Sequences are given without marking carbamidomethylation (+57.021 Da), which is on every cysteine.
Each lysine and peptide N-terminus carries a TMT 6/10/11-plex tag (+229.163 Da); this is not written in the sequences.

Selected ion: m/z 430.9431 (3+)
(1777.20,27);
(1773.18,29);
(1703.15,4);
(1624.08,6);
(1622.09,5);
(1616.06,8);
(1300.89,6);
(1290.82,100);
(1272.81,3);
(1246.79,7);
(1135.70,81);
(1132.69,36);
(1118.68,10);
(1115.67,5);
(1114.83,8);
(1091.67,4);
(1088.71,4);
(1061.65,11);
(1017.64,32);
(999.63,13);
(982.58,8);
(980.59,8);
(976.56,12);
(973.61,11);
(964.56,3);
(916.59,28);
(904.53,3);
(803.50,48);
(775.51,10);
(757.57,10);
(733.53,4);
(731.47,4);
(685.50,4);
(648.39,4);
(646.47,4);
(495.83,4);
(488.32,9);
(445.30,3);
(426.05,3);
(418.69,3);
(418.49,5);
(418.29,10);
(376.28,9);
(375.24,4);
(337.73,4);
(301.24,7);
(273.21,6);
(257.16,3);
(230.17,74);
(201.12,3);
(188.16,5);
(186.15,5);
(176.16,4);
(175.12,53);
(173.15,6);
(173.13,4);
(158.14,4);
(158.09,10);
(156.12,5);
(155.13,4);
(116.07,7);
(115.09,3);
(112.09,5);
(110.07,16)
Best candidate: SKEITVR, probability 98%
Modifications: only the fixed ones
Molecular formula: C51[13C]8H105N13[15N]2O16
Monoisotopic mass: 1289.8073 Da
Mass error: +0.1 ppm
Explained intensity: 47%
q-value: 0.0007
Protein: Probable ATP-dependent RNA helicase DDX5 (DDX5, P17844)
Residues: 79-85
Organism: Homo sapiens
Precursor neutral mass: 1289.807 Da
Residues whose order the peaks leave open: S1-K2
Fragment ions: 112.09 is immonium R-NH3, 158.09 is y1-NH3+, 175.12 is y1+, 230.17 is tag ion, 257.16 is y2-NH3+, 337.73 is b2++, 375.24 is y3+, 488.32 is y4+, 646.47 is a2+, 775.51 is a3+, 803.50 is b3+, 916.59 is b4+, 999.63 is b5-H2O+, 1017.64 is b5+, 1290.82 is parent+

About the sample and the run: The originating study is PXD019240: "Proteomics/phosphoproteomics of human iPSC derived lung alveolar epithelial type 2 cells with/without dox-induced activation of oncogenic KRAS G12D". The biological material was derived from Homo sapiens. Conditions of this sample: strain: iPSC line with NKX2-1 GFP and SFTPC tdTomato reporters; material: iPSC-derived alveolar epithelial type 2 cells; genotype: doxycycline-inducible KRAS G12D in AAVS1; extract: whole proteome; tmt mix: doxycycline vs vehicle. The proteins were cleaved with trypsin. Acquisition was done on Q Exactive HF-X. Charge deconvolution was applied to those fragments whose charge was readable.